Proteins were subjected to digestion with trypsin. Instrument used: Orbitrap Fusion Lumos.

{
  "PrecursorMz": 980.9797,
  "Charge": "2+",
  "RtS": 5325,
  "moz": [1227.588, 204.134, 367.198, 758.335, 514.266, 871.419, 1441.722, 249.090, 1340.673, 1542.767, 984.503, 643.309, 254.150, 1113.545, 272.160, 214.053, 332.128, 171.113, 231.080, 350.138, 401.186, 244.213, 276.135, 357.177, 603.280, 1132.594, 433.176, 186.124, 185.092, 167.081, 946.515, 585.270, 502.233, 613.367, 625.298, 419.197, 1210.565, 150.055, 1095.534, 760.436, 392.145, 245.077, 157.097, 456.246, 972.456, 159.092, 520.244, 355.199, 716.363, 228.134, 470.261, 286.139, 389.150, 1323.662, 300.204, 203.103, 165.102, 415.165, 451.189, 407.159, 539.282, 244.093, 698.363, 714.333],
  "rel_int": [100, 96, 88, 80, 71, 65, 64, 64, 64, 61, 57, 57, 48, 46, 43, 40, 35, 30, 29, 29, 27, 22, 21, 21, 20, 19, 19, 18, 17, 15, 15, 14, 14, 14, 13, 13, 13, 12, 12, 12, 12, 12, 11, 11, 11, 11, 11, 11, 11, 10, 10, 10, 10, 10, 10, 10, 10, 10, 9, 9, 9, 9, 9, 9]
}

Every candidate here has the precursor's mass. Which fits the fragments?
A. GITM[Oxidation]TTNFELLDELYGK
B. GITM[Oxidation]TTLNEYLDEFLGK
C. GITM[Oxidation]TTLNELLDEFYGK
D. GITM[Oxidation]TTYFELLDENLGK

C
Matched b and y ions per candidate: 9 for A, 11 for B, 16 for C and 8 for D.

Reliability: almost certain
Interpreted peaks: 1227.588 [y10] | 204.134 [y2] | 367.198 [y3] | 758.335 [y6] | 514.266 [y4] | 871.419 [y7] | 1441.722 [y12] | 249.090 [internal-TM[Oxidation]] | 1340.673 [y11] | 1542.767 [y13] | 984.503 [y8] | 643.309 [y5] | 254.150 [b3-H2O] | 1113.545 [y9] | 272.160 [b3] | 332.128 [internal-TM[Oxidation]T-H2O] | 171.113 [b2] | 231.080 [internal-TM[Oxidation]-H2O] | 350.138 [internal-TM[Oxidation]T] | 401.186 [b4-H2O] | 357.177 [internal-LNE] | 603.280 [b6-H2O] | 186.124 [y2-H2O] | 185.092 [internal-TT-H2O] | 502.233 [b5-H2O] | 625.298 [y5-H2O] | 419.197 [b4] | 1210.565 [y10-NH3] | 1095.534 [y9-H2O] | 392.145 [internal-DEF] | 245.077 [internal-DE] | 456.246 [b5-CH4SO] | 520.244 [b5] | 355.199 [b4-CH4SO] | 716.363 [b7-H2O] | 228.134 [internal-LN] | 470.261 [internal-LNEL] | 203.103 [internal-TT] | 451.189 [internal-TM[Oxidation]TT] | 244.093 [internal-NE]